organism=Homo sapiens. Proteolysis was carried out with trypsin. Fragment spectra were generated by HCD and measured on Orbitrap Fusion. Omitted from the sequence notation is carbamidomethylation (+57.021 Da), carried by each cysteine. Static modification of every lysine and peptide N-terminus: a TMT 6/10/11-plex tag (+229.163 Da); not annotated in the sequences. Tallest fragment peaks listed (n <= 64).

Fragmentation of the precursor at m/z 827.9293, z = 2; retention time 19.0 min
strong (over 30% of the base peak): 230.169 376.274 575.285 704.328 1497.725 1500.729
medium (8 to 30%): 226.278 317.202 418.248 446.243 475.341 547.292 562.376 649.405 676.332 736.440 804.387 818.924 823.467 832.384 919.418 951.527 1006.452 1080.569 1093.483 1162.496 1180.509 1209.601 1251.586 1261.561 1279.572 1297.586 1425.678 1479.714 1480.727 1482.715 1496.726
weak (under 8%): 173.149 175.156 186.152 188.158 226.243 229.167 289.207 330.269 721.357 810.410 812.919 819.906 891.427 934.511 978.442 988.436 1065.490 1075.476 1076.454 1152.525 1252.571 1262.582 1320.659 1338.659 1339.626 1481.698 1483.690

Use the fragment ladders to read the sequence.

Since the precursor at m/z 827.9293 has charge 2+, its neutral mass is 1653.844 Da.

y series from the C-terminal end, starting value H2O + H+ (19.018):
y1 376.274: +357.256 = K(+229.16)
y2 475.341: +99.067 = V
y3 562.376: +87.035 = S
y4 649.405: +87.029 = S
y5 736.440: +87.035 = S
y6 823.467: +87.027 = S
y7 951.527: +128.060 = Q
y8 1080.569: +129.042 = E
y9 1209.601: +129.032 = E
y10 1338.659: +129.058 = E
From the end of the y ladder to the whole peptide (MH+): 316.19 = S with the terminal +229.16

b series | from N-terminus | start H+ (1.007):
b1 317.202: +316.195 = S with the terminal +229.16
b2 446.243: +129.041 = E
b3 575.285: +129.042 = E
b4 704.328: +129.043 = E
b5 832.384: +128.056 = Q
b6 919.418: +87.034 = S
b7 1006.452: +87.034 = S
b8 1093.483: +87.031 = S
b9 1180.509: +87.026 = S
b10 1279.572: +99.063 = V
From the end of the b ladder to the whole peptide (MH+, less water): 357.27 = K(+229.16)

The assignment is SEEEQSSSSVK, and calculation gives its mass as 1653.846 Da.

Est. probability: 99%
Labelled peaks: cleaved tag (230.169), a1 (289.207), b1 (317.202), y1 (376.274), a2 (418.248), b2 (446.243), y2 (475.341), a3 (547.292), y3 (562.376), b3 (575.285), y4 (649.405), a4 (676.332), b4 (704.328), y5 (736.440), a5 (804.387), precursor-H2O²⁺ (818.924), y6 (823.467), b5 (832.384), a6 (891.427), b6 (919.418), y7-NH3 (934.511), y7 (951.527), b7-H2O (988.436), b7 (1006.452), a8 (1065.490), b8-H2O (1075.476), b8-NH3 (1076.454), y8 (1080.569), b8 (1093.483), a9 (1152.525), b9-H2O (1162.496), b9 (1180.509), y9 (1209.601), a10 (1251.586), b10-H2O (1261.561), b10 (1279.572), y10-H2O (1320.659), y10 (1338.659)